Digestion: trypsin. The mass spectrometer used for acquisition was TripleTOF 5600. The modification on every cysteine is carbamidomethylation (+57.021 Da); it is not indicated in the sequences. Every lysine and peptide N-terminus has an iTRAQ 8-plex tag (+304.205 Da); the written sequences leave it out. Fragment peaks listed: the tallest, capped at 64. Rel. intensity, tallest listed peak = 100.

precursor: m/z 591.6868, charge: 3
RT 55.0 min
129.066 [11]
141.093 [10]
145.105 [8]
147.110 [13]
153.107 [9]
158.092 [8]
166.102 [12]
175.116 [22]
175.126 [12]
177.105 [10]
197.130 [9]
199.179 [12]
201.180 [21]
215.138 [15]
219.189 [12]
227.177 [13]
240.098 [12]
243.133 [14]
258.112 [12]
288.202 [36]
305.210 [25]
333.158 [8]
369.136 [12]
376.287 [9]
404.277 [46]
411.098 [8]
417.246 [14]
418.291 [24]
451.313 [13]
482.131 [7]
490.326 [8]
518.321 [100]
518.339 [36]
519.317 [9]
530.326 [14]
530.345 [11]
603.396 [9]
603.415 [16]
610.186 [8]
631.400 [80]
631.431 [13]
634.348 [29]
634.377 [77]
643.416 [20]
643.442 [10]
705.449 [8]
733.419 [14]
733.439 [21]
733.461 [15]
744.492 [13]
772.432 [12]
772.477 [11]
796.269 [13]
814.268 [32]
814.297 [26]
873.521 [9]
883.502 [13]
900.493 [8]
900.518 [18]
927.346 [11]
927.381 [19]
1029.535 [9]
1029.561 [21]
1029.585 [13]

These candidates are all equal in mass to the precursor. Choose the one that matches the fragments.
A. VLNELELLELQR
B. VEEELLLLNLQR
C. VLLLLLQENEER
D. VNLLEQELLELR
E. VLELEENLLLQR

D

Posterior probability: 99%
Fragment ions:
158.092 → y1-NH3
175.116 → y1
288.202 → y2
305.210 → cleaved tag
376.287 → a1
404.277 → b1
417.246 → y3
490.326 → a2
518.321 → b2
530.326 → y4
603.415 → a3
631.400 → b3
643.416 → y5
744.492 → b4
873.521 → b5
883.502 → y7-NH3
900.518 → y7
1029.561 → y8